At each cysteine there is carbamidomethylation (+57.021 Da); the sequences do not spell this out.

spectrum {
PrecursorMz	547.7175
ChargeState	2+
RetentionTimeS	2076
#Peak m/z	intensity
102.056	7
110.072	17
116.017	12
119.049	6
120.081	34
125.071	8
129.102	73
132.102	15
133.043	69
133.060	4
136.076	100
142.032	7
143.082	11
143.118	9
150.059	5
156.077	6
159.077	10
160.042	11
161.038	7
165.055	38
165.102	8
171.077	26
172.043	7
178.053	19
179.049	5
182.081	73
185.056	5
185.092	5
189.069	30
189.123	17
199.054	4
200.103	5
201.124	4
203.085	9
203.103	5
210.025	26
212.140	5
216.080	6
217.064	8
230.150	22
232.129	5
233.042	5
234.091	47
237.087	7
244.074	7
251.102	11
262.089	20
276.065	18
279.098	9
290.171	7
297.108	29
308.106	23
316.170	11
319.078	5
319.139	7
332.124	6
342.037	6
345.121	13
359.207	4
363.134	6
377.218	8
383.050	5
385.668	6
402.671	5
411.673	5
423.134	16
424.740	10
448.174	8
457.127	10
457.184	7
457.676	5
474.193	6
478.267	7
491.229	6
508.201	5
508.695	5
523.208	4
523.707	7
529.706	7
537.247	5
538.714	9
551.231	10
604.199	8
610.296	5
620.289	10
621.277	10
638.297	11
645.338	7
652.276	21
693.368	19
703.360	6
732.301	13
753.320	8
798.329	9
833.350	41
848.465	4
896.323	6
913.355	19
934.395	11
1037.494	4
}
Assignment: CTTKFCDY (prob. 99%)
Elemental formula: C46H67N11O16S2 | Theoretical neutral mass: 1093.4209 Da | Precursor error: -0.4 ppm | Intensity explained: 51% | Bonds covered: 7 of 7 | Protein: 2',3'-cyclic-nucleotide 3'-phosphodiesterase (CNP, P09543) | Taxon: Homo sapiens | Order taken from the database: none
Peak identities: y1 (182.08) | y2 (297.11) | y5 (732.30) | y6 (833.35) | y7 (934.40) | b2 (262.09) | b3 (363.13) | b4 (491.23) | b5 (638.30) | b6 (798.33) | b7 (913.36) | b7++ (457.18) | y2-H2O (279.10) | b2-H2O (244.07) | b3-H2O (345.12) | b5-H2O (620.29) | b5-NH3 (621.28) | b7-NH3 (896.32) | b7-H2O++ (448.17) | a1 (133.04) | a2 (234.09) | p-H2O++ (538.71) | TT-H2O internal (185.09) | TT internal (203.10) | TK-H2O internal (212.14) | TK internal (230.15) | CD internal (276.07) | FC internal (308.11) | TKF-H2O internal (359.21) | TKF internal (377.22) | FCD internal (423.13) | TTKF internal (478.27) | TKFC internal (537.25) | KFCD internal (551.23) | immonium F (120.08) | immonium Y (136.08)

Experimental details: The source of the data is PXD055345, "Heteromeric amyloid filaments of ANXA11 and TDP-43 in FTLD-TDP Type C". Taxon: Homo sapiens. Recorded for this sample: material: prefrontal cortex, sarkosyl-insoluble filament extract; clinical group: FTLD-TDP type C; extract: sarkosyl-insoluble, chymotrypsin digest; fraction: 1. Proteins were digested with chymotrypsin. The measurements used Q Exactive Plus as the mass spectrometer and HCD for fragmentation.